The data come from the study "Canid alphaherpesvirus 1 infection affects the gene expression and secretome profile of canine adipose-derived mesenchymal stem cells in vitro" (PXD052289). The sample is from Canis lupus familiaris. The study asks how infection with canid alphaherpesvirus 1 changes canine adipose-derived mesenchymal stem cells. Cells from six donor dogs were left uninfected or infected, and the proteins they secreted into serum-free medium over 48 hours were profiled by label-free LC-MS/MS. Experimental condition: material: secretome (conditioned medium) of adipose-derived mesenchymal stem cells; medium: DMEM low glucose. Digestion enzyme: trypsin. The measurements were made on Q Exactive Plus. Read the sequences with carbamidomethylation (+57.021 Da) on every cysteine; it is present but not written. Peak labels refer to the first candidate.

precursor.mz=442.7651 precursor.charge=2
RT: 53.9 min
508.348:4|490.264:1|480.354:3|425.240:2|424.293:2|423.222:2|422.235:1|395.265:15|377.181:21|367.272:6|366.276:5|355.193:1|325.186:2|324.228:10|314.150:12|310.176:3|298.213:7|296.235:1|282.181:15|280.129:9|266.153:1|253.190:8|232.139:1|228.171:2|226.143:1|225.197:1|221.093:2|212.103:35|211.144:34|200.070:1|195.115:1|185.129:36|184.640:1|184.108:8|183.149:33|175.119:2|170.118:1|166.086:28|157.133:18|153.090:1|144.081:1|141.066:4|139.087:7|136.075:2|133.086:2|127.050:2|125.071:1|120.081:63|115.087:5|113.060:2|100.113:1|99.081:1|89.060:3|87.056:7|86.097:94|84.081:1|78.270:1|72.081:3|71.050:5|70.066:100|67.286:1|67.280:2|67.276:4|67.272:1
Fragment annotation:
70.07 immonium P
86.10 immonium L/I
87.06 immonium N
120.08 immonium F
157.13 a2
166.09 y1
183.15 internal-LP-CO
184.11 internal-PN-CO
185.13 b2
211.14 internal-LP
212.10 internal-PN
280.13 y2
282.18 internal-ALP
298.21 b3
324.23 internal-LPL
325.19 internal-LPN
367.27 a4
377.18 y3
395.27 b4
480.35 a5
490.26 y4
508.35 b5
Suggested sequence: IALPLPNF (very high)
Molecular formula: C44H69N9O10; Precursor error: -1.2 ppm; Bonds covered: 6 of 7; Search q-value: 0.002; Neutral mass: 883.516 Da; Order not shown by the fragments: I1-A2